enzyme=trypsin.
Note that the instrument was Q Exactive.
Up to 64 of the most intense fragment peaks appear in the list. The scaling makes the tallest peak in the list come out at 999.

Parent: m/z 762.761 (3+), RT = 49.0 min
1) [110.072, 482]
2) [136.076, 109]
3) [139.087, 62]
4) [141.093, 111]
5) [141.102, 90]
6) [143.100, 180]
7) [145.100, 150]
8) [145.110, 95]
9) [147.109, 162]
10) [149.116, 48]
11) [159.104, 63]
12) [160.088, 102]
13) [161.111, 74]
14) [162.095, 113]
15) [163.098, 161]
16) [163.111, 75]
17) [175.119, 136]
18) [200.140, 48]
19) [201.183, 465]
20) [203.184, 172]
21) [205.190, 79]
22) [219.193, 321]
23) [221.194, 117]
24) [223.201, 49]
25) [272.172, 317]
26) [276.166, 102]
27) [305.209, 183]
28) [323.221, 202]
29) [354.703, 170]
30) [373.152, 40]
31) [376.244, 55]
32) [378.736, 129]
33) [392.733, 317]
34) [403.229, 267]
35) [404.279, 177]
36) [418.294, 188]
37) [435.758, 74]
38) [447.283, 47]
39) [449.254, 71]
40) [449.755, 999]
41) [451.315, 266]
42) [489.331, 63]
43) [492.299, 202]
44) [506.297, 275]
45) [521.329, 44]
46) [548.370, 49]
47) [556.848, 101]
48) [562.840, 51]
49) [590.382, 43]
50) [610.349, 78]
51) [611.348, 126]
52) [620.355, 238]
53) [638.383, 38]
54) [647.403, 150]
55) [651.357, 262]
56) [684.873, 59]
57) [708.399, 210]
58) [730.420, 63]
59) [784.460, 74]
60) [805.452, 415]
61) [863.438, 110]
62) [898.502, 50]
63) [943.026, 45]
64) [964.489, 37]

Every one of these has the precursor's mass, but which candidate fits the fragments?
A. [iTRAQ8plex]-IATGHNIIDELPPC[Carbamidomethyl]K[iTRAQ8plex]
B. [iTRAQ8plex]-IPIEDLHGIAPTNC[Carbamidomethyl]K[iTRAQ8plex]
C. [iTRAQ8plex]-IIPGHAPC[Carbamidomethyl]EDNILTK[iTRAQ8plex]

It is A, [iTRAQ8plex]-IATGHNIIDELPPC[Carbamidomethyl]K[iTRAQ8plex].

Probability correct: 0.99
Ion assignments: 110.072: Imm-H, 305.209: cleaved tag, 354.703: y3²⁺, 392.733: b5²⁺, 403.229: y4²⁺, 418.294: b1, 449.755: b6²⁺, 451.315: y1, 489.331: b2, 506.297: b7²⁺, 562.840: b8²⁺, 590.382: b3, 611.348: y2, 620.355: b9²⁺, 647.403: b4, 684.873: b10²⁺, 708.399: y3, 784.460: b5, 805.452: y4, 898.502: b6